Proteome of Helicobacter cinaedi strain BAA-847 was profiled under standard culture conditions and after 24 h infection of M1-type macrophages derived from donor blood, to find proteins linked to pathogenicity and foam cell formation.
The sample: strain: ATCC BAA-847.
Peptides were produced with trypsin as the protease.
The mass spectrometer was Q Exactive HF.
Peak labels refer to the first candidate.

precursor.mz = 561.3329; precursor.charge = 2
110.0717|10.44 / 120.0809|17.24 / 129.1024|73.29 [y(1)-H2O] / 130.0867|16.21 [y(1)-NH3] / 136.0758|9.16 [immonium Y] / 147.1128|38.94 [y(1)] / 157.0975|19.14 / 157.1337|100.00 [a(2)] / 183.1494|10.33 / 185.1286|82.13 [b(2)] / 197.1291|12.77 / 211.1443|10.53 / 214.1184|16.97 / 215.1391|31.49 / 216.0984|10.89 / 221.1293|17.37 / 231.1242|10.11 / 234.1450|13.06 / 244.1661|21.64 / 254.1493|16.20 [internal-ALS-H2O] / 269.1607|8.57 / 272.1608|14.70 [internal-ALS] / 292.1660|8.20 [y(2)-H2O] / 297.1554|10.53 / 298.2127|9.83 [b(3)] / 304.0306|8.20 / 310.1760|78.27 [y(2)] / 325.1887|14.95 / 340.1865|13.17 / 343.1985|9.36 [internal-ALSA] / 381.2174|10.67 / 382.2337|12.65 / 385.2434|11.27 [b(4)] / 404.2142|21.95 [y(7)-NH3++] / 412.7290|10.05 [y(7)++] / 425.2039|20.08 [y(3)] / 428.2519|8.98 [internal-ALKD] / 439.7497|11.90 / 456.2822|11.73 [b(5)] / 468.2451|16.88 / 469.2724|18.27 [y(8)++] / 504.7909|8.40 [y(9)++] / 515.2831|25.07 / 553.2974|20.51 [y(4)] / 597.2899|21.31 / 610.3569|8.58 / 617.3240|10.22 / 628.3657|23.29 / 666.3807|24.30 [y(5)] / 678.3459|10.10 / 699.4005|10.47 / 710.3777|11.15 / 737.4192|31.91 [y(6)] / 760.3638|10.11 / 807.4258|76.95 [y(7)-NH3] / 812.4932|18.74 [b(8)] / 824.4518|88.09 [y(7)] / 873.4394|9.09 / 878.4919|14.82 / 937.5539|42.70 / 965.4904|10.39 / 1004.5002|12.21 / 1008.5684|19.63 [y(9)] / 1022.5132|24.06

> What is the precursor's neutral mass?
1120.651 Da = 2 × (m/z − 1.00728).

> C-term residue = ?
Lysine (K)

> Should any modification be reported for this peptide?
No modifications to list.

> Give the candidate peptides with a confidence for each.
LALSALKDYK
Chance of being right: 99%
Likely also present: VGGTPLESFSK (2+), giving b(2) 157.0975, b(3) 214.1184, y(2) 234.1450, y(4) 468.2451, y(5) 597.2899, y(9) 965.4904, y(10) 1022.5132